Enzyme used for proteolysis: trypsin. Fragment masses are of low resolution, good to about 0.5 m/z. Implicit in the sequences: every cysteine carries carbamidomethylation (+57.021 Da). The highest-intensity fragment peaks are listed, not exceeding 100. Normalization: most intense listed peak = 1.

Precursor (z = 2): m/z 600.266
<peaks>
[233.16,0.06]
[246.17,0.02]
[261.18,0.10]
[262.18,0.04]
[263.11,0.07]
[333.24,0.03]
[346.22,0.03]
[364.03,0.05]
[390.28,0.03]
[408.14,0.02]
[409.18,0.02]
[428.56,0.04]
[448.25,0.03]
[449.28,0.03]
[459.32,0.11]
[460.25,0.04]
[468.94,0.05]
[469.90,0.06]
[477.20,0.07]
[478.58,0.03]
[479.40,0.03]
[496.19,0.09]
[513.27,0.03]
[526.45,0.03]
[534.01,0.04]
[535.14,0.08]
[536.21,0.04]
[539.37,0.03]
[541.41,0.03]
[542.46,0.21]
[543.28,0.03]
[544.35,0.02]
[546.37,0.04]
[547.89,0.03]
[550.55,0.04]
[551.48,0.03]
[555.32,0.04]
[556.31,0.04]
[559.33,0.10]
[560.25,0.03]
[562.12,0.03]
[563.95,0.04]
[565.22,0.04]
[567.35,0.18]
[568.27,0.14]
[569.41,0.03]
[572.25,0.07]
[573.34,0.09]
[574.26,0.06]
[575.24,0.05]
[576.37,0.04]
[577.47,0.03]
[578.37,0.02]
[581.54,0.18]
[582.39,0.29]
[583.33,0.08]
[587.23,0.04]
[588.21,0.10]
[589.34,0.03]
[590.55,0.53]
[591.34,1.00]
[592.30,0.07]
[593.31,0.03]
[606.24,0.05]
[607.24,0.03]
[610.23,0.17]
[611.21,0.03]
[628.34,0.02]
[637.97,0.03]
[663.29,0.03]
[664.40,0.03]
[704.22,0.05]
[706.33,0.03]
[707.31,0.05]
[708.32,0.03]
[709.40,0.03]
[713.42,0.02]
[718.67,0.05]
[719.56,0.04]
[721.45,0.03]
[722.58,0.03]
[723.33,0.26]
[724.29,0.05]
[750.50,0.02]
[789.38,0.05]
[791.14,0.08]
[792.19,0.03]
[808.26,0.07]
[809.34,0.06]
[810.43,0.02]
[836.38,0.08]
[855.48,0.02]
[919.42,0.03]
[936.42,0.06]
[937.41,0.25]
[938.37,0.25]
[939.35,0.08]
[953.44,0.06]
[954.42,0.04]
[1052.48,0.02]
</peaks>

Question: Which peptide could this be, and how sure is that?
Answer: DM(ox)TLLNSM(ox)DK - 0.99

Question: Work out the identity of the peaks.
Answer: 263.11 b2 | 364.03 b3 | 409.18 y3 | 449.28 a4 | 459.32 b4-18 | 460.25 b4-18 13C | 477.20 b4 | 496.19 y4 | 572.25 b5-18 | 591.34 prec-18^2+ | 610.23 y5 | 611.21 y5 13C | 704.22 b6 | 706.33 y6-17 | 723.33 y6 | 724.29 y6 13C | 836.38 y7 | 919.42 y8-18 | 937.41 y8

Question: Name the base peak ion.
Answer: The m/z 591.34 peak is prec-18^2+, meaning the whole peptide after loss of water.

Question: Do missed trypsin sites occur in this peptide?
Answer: Missed sites: 0.

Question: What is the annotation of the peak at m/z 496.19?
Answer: Peak m/z 496.19 -> y4: the last 4 residues (SMDK), charge 1+.

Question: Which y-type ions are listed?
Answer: y3, y4, y5, y6, y7 and y8.